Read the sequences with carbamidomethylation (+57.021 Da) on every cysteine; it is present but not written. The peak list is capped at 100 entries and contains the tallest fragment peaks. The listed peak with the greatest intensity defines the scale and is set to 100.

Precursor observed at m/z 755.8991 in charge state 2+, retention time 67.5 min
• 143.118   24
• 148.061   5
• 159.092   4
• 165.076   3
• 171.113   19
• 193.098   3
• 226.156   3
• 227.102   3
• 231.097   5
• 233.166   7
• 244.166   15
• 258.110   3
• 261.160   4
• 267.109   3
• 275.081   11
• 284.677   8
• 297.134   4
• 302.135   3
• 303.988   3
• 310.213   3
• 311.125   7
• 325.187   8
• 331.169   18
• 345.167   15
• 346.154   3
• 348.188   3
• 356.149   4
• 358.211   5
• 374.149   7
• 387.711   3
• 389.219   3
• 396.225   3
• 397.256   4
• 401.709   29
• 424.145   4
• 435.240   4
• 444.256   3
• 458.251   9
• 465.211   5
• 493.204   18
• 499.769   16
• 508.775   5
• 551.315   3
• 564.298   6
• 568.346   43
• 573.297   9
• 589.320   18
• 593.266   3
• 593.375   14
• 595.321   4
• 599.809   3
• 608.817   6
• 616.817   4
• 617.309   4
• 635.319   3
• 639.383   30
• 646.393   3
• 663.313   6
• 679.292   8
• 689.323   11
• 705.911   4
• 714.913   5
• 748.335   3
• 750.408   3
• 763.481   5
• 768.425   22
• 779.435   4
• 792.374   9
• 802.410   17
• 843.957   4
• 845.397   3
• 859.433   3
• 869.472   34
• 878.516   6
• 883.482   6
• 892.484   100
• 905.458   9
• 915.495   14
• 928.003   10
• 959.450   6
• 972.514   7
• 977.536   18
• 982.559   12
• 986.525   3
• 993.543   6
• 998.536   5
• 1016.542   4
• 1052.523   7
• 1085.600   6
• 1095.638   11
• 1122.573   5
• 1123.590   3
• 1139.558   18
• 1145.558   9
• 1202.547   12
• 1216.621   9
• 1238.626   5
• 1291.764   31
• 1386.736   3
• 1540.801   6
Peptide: LFQEDN[Deamidated]GLPVHLK, 0.40; or LFQEDN[Deamidated]GIPVHLK, 0.40
I/L variants: identical fragment masses.
Peak labels for the first candidate: 233.166 -> a2; 261.160 -> b2; 389.219 -> b3; 397.256 -> y3; 593.375 -> y5; 616.817 -> y11-H2O^2; 617.309 -> b11-H2O^2; 763.481 -> y7; 878.516 -> y8; 993.543 -> y9; 1122.573 -> y10

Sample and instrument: The sample originates from Bos taurus. Sample conditions: material: hypothalamic arcuate nucleus. Digest: trypsin. The peptide ions were fragmented by HCD; the mass spectrometer was Q Exactive HF.